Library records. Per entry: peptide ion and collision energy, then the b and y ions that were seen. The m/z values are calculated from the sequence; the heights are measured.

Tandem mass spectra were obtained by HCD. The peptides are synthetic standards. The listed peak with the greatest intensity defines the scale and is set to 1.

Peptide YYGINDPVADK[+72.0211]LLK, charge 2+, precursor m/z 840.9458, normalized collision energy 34
> 147.113 <0.161> (y1)
> 260.197 <0.112> (y2)
> 327.134 <0.497> (b2)
> 373.281 <0.051> (y3)
> 384.155 <0.794> (b3)
> 478.295 <0.076> (y8 2+)
> 497.239 <0.092> (b4)
> 573.397 <0.244> (y4)
> 611.282 <0.031> (b5)
> 688.424 <0.188> (y5)
> 726.309 <0.023> (b6)
> 759.461 <0.286> (y6)
> 858.529 <0.103> (y7)
> 955.582 <1.000> (y8)
> 1070.609 <0.240> (y9)
> 1184.652 <0.445> (y10)
> 1297.736 <0.038> (y11)
> 1354.758 <0.248> (y12)

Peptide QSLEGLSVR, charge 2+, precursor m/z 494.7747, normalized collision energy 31
> 175.119 <0.270> (y1)
> 216.098 <0.171> (b2)
> 274.187 <0.063> (y2)
> 329.182 <0.075> (b3)
> 361.219 <0.370> (y3)
> 387.229 <0.004> (y7 2+)
> 430.745 <0.007> (y8 2+)
> 458.225 <0.012> (b4)
> 474.303 <0.149> (y4)
> 531.325 <1.000> (y5)
> 628.330 <0.005> (b6)
> 660.367 <0.698> (y6)
> 715.362 <0.003> (b7)
> 773.452 <0.389> (y7)
> 814.430 <0.007> (b8)
> 860.484 <0.201> (y8)

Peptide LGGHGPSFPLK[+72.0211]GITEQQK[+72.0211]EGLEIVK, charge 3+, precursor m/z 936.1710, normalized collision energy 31
> 147.113 <0.709> (y1)
> 171.113 <0.168> (b2)
> 228.134 <0.060> (b3)
> 246.181 <0.650> (y2)
> 359.265 <0.442> (y3)
> 365.193 <0.080> (b4)
> 422.215 <0.340> (b5)
> 425.714 <0.158> (b9 2+)
> 482.256 <0.120> (b10 2+)
> 488.308 <0.360> (y4)
> 494.290 <0.092> (y8 2+)
> 519.267 <0.011> (b6)
> 558.319 <0.021> (y9 2+)
> 582.314 <0.151> (b11 2+)
> 601.392 <0.150> (y5)
> 606.299 <0.150> (b7)
> 610.825 <0.376> (b12 2+)
> 622.348 <0.053> (y10 2+)
> 658.413 <0.618> (y6)
> 667.367 <0.011> (b13 2+)
> 686.870 <0.036> (y11 2+)
> 717.891 <0.013> (b14 2+)
> 753.368 <1.000> (b8)
> 787.456 <0.717> (y7)
> 822.446 <0.060> (y14 2+)
> 846.441 <0.044> (b16 2+)
> 850.421 <0.066> (b9)
> 910.471 <0.066> (b17 2+)
> 922.504 <0.074> (y15 2+)
> 963.505 <0.266> (b10)
> 987.572 <0.475> (y8)
> 1010.529 <0.045> (b18 2+)
> 1027.573 <0.050> (y17 2+)
> 1075.050 <0.004> (b19 2+)
> 1101.107 <0.022> (y18 2+)
> 1103.561 <0.026> (b20 2+)
> 1115.631 <0.153> (y9)
> 1163.621 <0.449> (b11)
> 1220.642 <0.414> (b12)
> 1221.660 <0.187> (y21 2+)
> 1224.624 <0.025> (b22 2+)
> 1243.689 <0.306> (y10)
> 1333.726 <0.224> (b13)
> 1372.732 <0.257> (y11)
> 1434.774 <0.074> (b14)
> 1473.780 <0.312> (y12)
> 1563.817 <0.027> (b15)
> 1586.864 <0.038> (y13)
> 1643.885 <0.142> (y14)

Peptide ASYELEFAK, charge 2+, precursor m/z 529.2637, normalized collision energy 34
> 147.113 <0.641> (y1)
> 159.076 <0.379> (b2)
> 218.150 <0.339> (y2)
> 365.218 <0.448> (y3)
> 494.261 <0.312> (y4)
> 607.345 <0.951> (y5)
> 736.388 <1.000> (y6)
> 899.451 <0.573> (y7)
> 986.483 <0.218> (y8)

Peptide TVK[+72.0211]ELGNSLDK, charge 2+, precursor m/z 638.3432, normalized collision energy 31
> 147.113 <0.554> (y1)
> 262.140 <0.375> (y2)
> 375.224 <0.091> (y3)
> 401.239 <0.408> (b3)
> 462.256 <0.127> (y4)
> 530.282 <0.064> (b4)
> 538.285 <0.777> (y9 2+)
> 576.299 <0.196> (y5)
> 587.819 <0.153> (y10 2+)
> 633.320 <0.843> (y6)
> 746.404 <0.872> (y7)
> 875.447 <1.000> (y8)
> 901.463 <0.010> (b8)
> 1014.547 <0.017> (b9)
> 1129.573 <0.026> (b10)

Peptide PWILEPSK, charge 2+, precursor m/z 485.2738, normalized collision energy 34
> 147.113 <0.261> (y1)
> 234.145 <0.132> (y2)
> 284.139 <0.598> (b2)
> 331.198 <1.000> (y3)
> 397.223 <0.151> (b3)
> 460.240 <0.106> (y4)
> 510.307 <0.034> (b4)
> 573.324 <0.222> (y5)
> 639.350 <0.040> (b5)
> 686.408 <0.395> (y6)
> 872.488 <0.330> (y7)

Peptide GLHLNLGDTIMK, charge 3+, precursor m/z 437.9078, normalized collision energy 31
> 147.113 <0.607> (y1)
> 171.113 <0.096> (b2)
> 246.646 <0.044> (y4 2+)
> 278.153 <0.940> (y2)
> 304.160 <0.058> (y5 2+)
> 308.172 <0.591> (b3)
> 324.695 <0.032> (b6 2+)
> 391.237 <0.234> (y3)
> 421.256 <0.337> (b4)
> 446.234 <0.012> (y8 2+)
> 492.285 <0.438> (y4)
> 535.299 <1.000> (b5)
> 571.305 <0.018> (y10 2+)
> 583.305 <0.005> (b11 2+)
> 607.312 <0.606> (y5)
> 648.383 <0.106> (b6)
> 664.333 <0.820> (y6)
> 705.404 <0.041> (b7)
> 777.417 <0.028> (y7)
> 820.431 <0.068> (b8)
> 891.460 <0.002> (y8)
> 921.479 <0.063> (b9)
> 1004.544 <0.008> (y9)
> 1034.563 <0.007> (b10)

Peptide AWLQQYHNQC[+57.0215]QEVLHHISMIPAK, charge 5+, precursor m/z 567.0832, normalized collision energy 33
> 147.113 <0.411> (y1)
> 218.150 <0.107> (y2)
> 258.124 <0.650> (b2)
> 315.203 <1.000> (y3)
> 428.287 <0.066> (y4)
> 448.755 <0.153> (y8 2+)
> 517.284 <0.150> (y9 2+)
> 573.826 <0.087> (y10 2+)
> 623.360 <0.156> (y11 2+)
> 646.359 <0.211> (y6)
> 687.882 <0.101> (y12 2+)
> 759.443 <0.141> (y7)
> 831.926 <0.050> (y14 2+)
> 843.378 <0.119> (b13 2+)
> 896.502 <0.179> (y8)